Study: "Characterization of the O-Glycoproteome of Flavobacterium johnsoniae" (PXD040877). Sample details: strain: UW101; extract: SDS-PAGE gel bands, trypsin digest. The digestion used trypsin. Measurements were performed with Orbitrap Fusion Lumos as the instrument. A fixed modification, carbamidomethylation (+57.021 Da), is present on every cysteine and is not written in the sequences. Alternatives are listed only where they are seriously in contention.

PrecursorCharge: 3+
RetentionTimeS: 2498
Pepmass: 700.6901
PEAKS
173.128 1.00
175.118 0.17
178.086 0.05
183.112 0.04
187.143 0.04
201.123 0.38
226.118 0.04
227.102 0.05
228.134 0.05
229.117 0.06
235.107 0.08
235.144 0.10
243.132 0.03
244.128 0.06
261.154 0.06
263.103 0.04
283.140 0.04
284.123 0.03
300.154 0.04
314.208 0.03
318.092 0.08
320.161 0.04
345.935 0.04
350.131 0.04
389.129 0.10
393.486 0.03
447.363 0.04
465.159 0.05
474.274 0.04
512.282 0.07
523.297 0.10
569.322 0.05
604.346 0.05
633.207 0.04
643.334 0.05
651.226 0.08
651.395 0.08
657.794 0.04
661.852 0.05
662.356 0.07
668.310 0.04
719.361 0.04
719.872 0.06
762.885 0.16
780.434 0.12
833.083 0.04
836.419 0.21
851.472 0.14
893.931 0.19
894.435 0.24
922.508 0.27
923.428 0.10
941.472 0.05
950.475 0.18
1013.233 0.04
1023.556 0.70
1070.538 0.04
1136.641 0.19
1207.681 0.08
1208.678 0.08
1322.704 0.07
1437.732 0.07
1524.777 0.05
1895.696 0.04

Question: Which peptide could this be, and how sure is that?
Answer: {"SILDFSDDAITAAEKGYKR": 0.99}

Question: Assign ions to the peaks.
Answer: 173.128 (a2), 175.118 (y1), 183.112 (b2-H2O), 201.123 (b2), 226.118 (internal TAA-H2O), 229.117 (internal LD), 235.107 (internal FS), 244.128 (internal TAA), 263.103 (internal DF), 300.154 (internal DAI), 314.208 (b3), 318.092 (internal SDD), 350.131 (internal DFS), 389.129 (internal SDDA), 465.159 (internal DFSD), 512.282 (y9 2+), 523.297 (y4), 604.346 (y11 2+), 651.395 (y5), 661.852 (y12 2+), 662.356 (y12 2+ isotope), 762.885 (y14 2+), 780.434 (y6), 836.419 (y15 2+), 851.472 (y7), 893.931 (y16 2+), 894.435 (y16 2+ isotope), 922.508 (y8), 941.472 (y17-H2O 2+), 950.475 (y17 2+), 1023.556 (y9), 1136.641 (y10), 1207.681 (y11), 1208.678 (y11 isotope), 1322.704 (y12), 1437.732 (y13)

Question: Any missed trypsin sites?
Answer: 2, on the C-terminal side of K15 and K18.